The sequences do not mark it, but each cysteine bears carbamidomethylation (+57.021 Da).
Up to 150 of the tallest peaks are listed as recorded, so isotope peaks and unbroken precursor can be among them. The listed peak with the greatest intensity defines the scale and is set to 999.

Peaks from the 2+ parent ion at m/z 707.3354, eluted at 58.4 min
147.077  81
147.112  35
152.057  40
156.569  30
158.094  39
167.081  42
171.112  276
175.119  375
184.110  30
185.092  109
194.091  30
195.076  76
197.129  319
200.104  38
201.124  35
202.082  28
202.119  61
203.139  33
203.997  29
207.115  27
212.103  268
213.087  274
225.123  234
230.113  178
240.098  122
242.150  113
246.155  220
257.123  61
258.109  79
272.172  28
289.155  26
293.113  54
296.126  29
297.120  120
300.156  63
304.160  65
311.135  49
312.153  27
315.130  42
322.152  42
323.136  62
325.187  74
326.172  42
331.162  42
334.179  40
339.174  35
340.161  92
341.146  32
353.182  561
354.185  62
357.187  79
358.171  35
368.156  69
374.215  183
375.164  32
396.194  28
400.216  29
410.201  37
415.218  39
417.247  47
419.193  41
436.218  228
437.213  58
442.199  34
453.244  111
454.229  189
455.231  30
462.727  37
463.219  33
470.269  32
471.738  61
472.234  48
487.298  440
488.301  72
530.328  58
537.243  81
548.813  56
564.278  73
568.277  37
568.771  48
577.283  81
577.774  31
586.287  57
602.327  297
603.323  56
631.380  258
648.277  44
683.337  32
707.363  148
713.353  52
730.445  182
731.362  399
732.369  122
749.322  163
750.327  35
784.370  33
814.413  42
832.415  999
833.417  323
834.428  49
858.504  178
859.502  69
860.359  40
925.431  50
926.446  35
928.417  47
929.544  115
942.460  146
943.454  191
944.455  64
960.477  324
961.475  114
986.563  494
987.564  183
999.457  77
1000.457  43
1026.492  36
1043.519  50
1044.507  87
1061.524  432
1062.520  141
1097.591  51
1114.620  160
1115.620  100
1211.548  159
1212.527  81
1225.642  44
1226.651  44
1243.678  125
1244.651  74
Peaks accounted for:
| m/z | ion |
|---|---|
| 203.139 | y2 |
| 415.218 | y4 |
| 171.112 | b2 |
| 334.179 | b3 |
| 463.219 | b4 |
| 784.370 | b7 |
| 928.417 | b9 |
| 999.457 | b10 |
| 1211.548 | b12 |
| 300.156 | y3-H2O |
| 1000.457 | b10 iso1 |
Rank 1: GLYEPSHGSAPDIA [0.30]
Precursor neutral mass: 1412.656 Da

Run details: The biological material was derived from Cupriavidus metallidurans CH34. Conditions of this sample: medium: Tris-buffered mineral salt medium with sodium gluconate. The enzyme used for digestion was trypsin. Note that the data were acquired on Orbitrap Exploris 480 with HCD fragmentation.